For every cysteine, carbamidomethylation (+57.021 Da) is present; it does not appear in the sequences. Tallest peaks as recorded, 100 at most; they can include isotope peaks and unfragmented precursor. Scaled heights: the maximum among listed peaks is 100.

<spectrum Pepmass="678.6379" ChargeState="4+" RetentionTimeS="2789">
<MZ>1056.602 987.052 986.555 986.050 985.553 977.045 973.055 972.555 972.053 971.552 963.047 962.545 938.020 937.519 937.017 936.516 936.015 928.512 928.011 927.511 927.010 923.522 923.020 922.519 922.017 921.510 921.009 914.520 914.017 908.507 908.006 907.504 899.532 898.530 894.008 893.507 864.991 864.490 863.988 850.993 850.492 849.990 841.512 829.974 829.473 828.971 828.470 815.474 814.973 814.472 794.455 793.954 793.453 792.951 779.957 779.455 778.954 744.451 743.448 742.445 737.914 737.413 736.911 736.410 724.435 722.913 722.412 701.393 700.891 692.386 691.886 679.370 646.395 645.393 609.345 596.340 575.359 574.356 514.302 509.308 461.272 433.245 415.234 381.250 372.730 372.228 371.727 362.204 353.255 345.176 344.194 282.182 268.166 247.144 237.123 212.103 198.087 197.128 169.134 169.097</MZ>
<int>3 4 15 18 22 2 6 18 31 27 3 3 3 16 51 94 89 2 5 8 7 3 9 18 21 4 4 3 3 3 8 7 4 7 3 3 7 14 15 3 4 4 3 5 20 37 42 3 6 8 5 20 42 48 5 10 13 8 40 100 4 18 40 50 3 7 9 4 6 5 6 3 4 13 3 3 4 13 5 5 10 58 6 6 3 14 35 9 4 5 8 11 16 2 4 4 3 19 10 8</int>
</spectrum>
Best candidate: VNVNQRRYALVSAIAASGVPALVQSK, 0.99
Chemical formula: C119H203N37O35; Mass error: -0.6 ppm; Share of listed intensity explained: 74%; Cleavages seen: 12 of 25; Order taken from the database: V1-S12, Q24-K26
Ions assigned: 169.097 internal-PA, 169.134 internal-VP-CO, 197.128 internal-VP, 268.166 internal-VPA, 282.182 internal-PAL, 344.194 y3-H2O, 345.176 y3-NH3, 362.204 y3, 371.727 y7++, 372.228 y7++ isotope, 372.730 y7++ 2nd isotope, 381.250 internal-VPAL, 461.272 y4, 509.308 internal-PALVQ, 574.356 y5, 575.359 y5 isotope, 596.340 internal-PALVQS, 645.393 y6, 646.395 y6 isotope, 691.886 b12-H2O++, 692.386 b12-H2O++ isotope, 700.891 b12++, 701.393 b12++ isotope, 724.435 y7-H2O, 736.410 b13++, 736.911 b13++ isotope, 737.413 b13++ 2nd isotope, 737.914 b13++ 3rd isotope, 742.445 y7, 743.448 y7 isotope, 744.451 y7 2nd isotope, 792.951 b14++, 793.453 b14++ isotope, 793.954 b14++ 2nd isotope, 794.455 b14++ 3rd isotope, 828.470 b15++, 828.971 b15++ isotope, 829.473 b15++ 2nd isotope, 829.974 b15++ 3rd isotope, 841.512 y8, 863.988 b16++, 864.490 b16++ isotope, 864.991 b16++ 2nd isotope, 898.530 y9, 899.532 y9 isotope, 907.504 b17++, 908.006 b17++ isotope, 908.507 b17++ 2nd isotope, 914.017 y19-H2O++, 914.520 y19-H2O++ isotope, 927.010 b18-H2O++, 927.511 b18-H2O++ isotope, 928.011 b18-H2O++ 2nd isotope, 928.512 b18-H2O++ 3rd isotope, 936.015 b18++, 936.516 b18++ isotope, 937.017 b18++ 2nd isotope, 937.519 b18++ 3rd isotope, 977.045 b19-NH3++, 1056.602 y11

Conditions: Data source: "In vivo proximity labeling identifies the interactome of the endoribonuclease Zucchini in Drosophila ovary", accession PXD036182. Sample origin: Drosophila melanogaster. Experimental condition: material: ovary; genotype: transgenic Zucchini-TurboID; treatment: bait: Zucchini-TurboID; extract: streptavidin-enriched biotinylated peptides. The proteins had been digested by trypsin. Acquired on Orbitrap Eclipse with HCD.